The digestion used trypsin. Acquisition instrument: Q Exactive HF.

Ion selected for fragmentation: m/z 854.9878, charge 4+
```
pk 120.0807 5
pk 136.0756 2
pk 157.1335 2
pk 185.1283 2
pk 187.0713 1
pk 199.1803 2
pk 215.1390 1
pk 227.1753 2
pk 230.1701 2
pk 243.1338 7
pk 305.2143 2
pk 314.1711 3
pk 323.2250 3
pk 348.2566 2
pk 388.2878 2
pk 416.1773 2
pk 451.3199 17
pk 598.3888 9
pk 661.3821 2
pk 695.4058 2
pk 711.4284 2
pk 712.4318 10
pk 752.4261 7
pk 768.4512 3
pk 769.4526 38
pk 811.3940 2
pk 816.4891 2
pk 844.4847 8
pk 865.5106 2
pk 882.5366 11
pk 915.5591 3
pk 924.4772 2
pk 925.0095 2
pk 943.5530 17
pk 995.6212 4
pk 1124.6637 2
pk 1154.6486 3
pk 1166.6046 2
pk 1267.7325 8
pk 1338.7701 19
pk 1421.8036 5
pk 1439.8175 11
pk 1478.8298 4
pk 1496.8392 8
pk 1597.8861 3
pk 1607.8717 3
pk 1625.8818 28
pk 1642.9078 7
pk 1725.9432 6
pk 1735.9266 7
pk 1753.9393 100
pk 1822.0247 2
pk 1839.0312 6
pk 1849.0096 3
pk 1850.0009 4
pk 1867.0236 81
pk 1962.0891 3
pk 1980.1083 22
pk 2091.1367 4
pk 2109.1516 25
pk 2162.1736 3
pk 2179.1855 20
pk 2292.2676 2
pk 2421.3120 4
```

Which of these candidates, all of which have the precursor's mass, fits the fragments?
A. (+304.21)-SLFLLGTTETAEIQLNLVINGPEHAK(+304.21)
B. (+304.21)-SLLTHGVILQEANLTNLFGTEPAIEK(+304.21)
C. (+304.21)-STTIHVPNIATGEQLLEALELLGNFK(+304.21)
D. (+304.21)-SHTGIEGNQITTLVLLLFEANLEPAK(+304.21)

(+304.21)-STTIHVPNIATGEQLLEALELLGNFK(+304.21), choice C. Matched b and y ions stand at 1 for A, 3 for B, 19 for C and 1 for D.

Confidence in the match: high, 99%
Matched peaks: 1753.9393 is b14 | 1867.0236 is b15 | 769.4526 is y4 | 1625.8818 is b13 | 2109.1516 is b17 | 1980.1083 is b16 | 1338.7701 is b10 | 451.3199 is y1 | 943.5530 is b6 | 1439.8175 is b11 | 882.5366 is y5 | 712.4318 is y3 | 598.3888 is y2 | 1267.7325 is b9 | 1496.8392 is b12 | 844.4847 is b5 | 1735.9266 is b14-H2O | 752.4261 is y4-NH3 | 243.1338 is int. LE | 1839.0312 is a15 | 1725.9432 is a14 | 1421.8036 is b11-H2O | 120.0807 is imm. F | 995.6212 is y6 | 1478.8298 is b12-H2O | 2091.1367 is b17-H2O | 1850.0009 is b15-NH3 | 314.1711 is int. LEA | 1607.8717 is b13-H2O | 1962.0891 is b16-H2O | 1849.0096 is b15-H2O | 1154.6486 is b8 | 2162.1736 is b18-H2O | 1597.8861 is a13 | 915.5591 is a6 | 816.4891 is a5 | 865.5106 is y5-NH3 | 1124.6637 is y7 | 305.2143 is whole tag | 157.1335 is int. IA-CO | 199.1803 is int. LL-CO | 185.1283 is int. IA | 227.1753 is int. LL | 695.4058 is y3-NH3 | 925.0095 is b15-H2O++ | 661.3821 is b10-NH3++ | 416.1773 is int. TGEQ | 215.1390 is int. TI | 187.0713 is int. GE